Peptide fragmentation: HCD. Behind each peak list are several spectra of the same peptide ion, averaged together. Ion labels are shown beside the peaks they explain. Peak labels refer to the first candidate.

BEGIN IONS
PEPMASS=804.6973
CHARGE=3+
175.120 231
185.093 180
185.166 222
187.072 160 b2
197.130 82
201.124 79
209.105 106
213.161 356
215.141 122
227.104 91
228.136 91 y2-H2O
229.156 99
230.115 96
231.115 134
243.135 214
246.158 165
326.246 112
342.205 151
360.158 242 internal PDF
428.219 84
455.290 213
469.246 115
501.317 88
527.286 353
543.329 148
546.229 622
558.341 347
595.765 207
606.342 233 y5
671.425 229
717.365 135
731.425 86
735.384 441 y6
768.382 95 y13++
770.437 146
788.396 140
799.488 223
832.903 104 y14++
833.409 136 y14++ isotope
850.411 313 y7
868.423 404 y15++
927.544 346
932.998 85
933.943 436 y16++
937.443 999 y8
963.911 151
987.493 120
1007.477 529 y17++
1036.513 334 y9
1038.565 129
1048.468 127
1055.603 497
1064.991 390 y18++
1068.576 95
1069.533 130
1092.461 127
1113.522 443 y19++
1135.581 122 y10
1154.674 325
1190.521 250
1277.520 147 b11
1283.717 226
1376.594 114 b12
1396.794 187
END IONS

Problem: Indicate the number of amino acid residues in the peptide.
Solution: 21 residues long.

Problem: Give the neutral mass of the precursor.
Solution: The expression (m/z − 1.00728) × 3 evaluates to 2411.070 Da.

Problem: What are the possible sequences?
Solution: ADPDFMAEREDVVSDEGRFNL
Posterior probability: 99%